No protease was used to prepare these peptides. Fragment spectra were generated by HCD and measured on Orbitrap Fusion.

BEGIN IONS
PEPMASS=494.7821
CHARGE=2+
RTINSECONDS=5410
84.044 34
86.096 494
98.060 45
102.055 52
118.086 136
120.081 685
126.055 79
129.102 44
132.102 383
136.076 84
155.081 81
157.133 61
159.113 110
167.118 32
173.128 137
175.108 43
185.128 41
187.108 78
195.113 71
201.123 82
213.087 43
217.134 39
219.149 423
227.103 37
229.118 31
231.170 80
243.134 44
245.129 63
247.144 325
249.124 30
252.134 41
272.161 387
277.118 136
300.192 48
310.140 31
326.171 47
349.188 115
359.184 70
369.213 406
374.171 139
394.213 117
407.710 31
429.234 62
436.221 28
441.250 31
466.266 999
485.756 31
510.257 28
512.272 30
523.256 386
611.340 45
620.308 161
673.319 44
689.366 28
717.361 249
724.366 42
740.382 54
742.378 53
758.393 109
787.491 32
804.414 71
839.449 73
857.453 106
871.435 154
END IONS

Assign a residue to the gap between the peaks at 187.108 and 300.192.
The gap equals 113.084 and corresponds to leucine or isoleucine (L/I), which has a residue mass of 113.084.

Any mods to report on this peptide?
The answer is no.

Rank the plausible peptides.
SVLETVEVL - 99%

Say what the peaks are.
132.102: y1
231.170: y2
689.366: y6
187.108: b2
300.192: b3
429.234: b4
758.393: b7
857.453: b8
512.272: b5-H2O
611.340: b6-H2O
740.382: b7-H2O
839.449: b8-H2O
159.113: a2
84.044: immonium E-H2O
86.096: immonium L/I
102.055: immonium E
Looks chimeric with: FVFEPPPGV [z=2] - y1 118.086, y2 175.108, b2 247.144, y3 272.161, y4 369.213, b3 394.213, y5 466.266, b4 523.256, b5 620.308, b6 717.361, y7 742.378, b8 871.435